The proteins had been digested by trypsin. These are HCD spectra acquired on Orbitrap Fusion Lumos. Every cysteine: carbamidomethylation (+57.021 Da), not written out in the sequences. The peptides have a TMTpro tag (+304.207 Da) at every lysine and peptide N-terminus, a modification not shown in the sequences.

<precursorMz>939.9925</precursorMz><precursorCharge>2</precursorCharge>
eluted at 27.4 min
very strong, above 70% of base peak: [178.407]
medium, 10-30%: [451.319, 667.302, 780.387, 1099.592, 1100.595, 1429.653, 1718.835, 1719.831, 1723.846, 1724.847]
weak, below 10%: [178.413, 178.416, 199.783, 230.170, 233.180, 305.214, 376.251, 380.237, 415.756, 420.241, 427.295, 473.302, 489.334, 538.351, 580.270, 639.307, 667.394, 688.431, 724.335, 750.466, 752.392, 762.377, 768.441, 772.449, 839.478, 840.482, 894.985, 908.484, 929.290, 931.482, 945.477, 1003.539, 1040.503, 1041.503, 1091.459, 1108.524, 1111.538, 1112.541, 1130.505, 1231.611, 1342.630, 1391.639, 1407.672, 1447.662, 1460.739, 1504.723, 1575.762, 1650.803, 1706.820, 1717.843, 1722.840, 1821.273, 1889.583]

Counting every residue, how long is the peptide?
The peptide is 11 residues long.

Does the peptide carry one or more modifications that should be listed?
No modifications to list.

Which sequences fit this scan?
DCSLPYATESK [99%]

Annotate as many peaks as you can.
780.387 = b4; 1099.592 = y7; 451.319 = y1; 667.302 = b3; 931.482 = prec-NH3^2; 538.351 = y2; 752.392 = a4; 420.241 = b1; 768.441 = y4; 1112.541 = b7 isotope; 305.214 = whole tag; 1111.538 = b7; 1041.503 = b6 isotope; 667.394 = y3; 580.270 = b2; 1040.503 = b6; 839.478 = y5; 762.377 = b4-H2O; 639.307 = a3

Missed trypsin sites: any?
None.